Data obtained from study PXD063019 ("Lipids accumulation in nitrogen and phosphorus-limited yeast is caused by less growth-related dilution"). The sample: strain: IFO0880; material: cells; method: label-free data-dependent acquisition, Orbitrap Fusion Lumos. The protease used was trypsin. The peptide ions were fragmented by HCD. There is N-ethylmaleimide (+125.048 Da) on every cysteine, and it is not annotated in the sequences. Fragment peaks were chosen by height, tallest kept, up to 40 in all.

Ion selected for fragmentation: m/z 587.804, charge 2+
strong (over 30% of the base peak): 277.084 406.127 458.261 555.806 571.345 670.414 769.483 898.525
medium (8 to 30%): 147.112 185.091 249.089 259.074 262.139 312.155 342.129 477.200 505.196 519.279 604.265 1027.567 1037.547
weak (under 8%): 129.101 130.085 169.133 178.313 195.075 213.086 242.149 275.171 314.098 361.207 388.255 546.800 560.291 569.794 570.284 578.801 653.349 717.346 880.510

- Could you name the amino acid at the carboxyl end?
  K, that is, lysine.

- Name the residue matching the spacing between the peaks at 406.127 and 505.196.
  Observed 99.069, residue mass 99.068, matched to valine (V).

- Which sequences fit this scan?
  M[Oxidation]EEVVLPVDK [confident, 99%]

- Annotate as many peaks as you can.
  147.112 [y1], 262.139 [y2], 361.207 [y3], 458.261 [y4], 571.345 [y5], 670.414 [y6], 769.483 [y7], 898.525 [y8], 1027.567 [y9], 277.084 [b2], 406.127 [b3], 505.196 [b4], 604.265 [b5], 717.346 [b6], 129.101 [y1-H2O], 130.085 [y1-NH3], 880.510 [y8-H2O], 213.086 [b2-CH4SO], 259.074 [b2-H2O], 342.129 [b3-CH4SO], 653.349 [b6-CH4SO], 249.089 [a2], 477.200 [a4], 555.806 [precursor-CH4SO^2], 578.801 [precursor-H2O^2], 312.155 [int(PVD)]